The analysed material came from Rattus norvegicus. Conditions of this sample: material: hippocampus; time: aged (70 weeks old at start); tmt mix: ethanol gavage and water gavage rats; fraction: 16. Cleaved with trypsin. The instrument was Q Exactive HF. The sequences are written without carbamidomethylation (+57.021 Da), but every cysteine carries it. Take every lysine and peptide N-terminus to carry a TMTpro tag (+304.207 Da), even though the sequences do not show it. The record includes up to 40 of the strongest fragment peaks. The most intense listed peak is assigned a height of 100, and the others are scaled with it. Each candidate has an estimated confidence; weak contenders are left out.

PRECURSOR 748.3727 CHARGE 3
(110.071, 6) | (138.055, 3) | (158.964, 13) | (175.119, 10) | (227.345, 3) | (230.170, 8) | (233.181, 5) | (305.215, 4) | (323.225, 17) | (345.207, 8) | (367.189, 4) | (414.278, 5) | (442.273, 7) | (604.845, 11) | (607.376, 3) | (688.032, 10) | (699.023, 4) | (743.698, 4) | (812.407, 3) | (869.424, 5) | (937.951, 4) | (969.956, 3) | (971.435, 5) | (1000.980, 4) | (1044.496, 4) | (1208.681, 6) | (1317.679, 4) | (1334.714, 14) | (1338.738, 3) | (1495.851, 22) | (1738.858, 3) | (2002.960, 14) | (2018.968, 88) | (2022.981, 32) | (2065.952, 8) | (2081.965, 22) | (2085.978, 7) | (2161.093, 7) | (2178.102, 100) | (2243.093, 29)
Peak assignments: 175.119 (y1+ +R); 1208.681 (y7+); 604.845 (y7++); 442.273 (b1+ +H); 971.435 (b6-CH4SO+); 969.956 (b11-NH3++); 414.278 (a1+); 2243.093 (p+); 110.071 (imm(H)); 305.215 (tag ion)
Sequence: HNM(+15.99)CGDTEEEKIR
Match probability: 90%
Modifications: oxidation on M3
Error: -0.2 ppm
Source protein: Glutathione S-transferase Mu 5 (Gstm5, Q9Z1B2)
Protein positions: 88-100